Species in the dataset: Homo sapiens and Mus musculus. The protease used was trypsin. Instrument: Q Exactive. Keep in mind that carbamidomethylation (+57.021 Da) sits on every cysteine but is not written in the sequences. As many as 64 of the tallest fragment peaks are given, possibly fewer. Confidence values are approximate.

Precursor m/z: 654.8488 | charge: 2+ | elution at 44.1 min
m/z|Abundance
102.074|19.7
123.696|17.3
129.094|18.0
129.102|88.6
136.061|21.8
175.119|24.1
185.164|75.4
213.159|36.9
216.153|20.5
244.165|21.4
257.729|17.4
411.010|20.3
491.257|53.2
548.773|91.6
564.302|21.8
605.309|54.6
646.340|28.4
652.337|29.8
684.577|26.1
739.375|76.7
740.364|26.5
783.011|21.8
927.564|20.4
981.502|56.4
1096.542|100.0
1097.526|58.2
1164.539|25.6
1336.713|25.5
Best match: VLDGGKSQVSYR
ID confidence: confident, 99%
Could also be: none in contention
Modified residues: none
Intensity explained: 57%
Measured neutral mass: 1307.683 Da
Order not fixed by the main ion series: G4-K6, Q8-Y11
Assignments: y1 175.119; a2 185.164; b2 213.159; y9^2 491.257; y10^2 548.773; y11^2 605.309; precursor-NH3^2 646.340; y5 652.337; y6 739.375; y9 981.502; y10 1096.542